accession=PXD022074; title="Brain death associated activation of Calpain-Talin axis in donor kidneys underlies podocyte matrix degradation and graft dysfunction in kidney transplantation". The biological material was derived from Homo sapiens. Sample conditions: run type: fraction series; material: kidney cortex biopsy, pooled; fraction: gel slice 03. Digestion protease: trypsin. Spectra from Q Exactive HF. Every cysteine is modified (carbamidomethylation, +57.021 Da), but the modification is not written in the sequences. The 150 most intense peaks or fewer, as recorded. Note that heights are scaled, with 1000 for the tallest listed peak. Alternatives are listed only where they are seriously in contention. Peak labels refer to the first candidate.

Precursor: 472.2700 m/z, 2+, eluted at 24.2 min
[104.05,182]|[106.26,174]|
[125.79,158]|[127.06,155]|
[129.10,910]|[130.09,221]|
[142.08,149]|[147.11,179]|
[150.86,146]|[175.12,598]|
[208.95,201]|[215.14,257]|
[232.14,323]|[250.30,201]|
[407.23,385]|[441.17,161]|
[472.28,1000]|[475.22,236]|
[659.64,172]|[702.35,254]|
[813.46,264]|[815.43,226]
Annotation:
- y1, 175.12
- y2, 232.14
- y4, 475.22
- y6, 702.35
- y7, 815.43
Match: KLNLQDGR
Probability correct: 0.99
Next best: none in contention
Theoretical neutral mass: 942.5247 Da | Error: +0.8 ppm | Bonds covered: 5 of 7 | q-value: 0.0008 | Protein match: TBC1 domain family member 4 (TBC1D4, O60343) | Residues: 653-660 | Observed mass: 942.525 Da | Order not shown by the fragments: N3-L4, Q5-D6